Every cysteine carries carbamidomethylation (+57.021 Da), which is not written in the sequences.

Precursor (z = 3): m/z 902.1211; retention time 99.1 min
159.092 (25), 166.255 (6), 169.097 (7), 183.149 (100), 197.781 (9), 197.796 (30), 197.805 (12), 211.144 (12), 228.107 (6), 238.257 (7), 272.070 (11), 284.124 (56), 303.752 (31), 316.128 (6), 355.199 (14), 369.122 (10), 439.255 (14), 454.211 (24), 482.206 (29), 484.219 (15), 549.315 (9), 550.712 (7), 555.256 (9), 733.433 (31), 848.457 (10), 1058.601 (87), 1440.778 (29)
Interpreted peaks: immonium W (159.092), b2 (272.070), internal DPA (284.124), b3 (369.122), internal PIID (439.255), a4 (454.211), b4 (482.206), internal PAWE (484.219), y5 (549.315), internal PAWEA (555.256), y7 (733.433), y8 (848.457), y10 (1058.601), y14 (1440.778)
Candidates, best first:
1) [Gln->pyro-Glu]-QCPIIDPAWEAPEGVPIDAIIFGGR	0.90
Modified residues: cyclisation to pyroglutamate on the N-terminus
Error: +1.8 ppm
Matched intensity: 59%
Precursor neutral mass: 2703.341 Da

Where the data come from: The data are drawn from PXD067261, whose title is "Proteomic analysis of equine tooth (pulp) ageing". Biological source: Equus caballus. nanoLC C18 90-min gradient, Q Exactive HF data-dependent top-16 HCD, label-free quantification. Conditions of this sample: material: dental pulp of cheek tooth; extract: guanidine hydrochloride extract. The digesting enzyme was trypsin. Spectra from Q Exactive HF.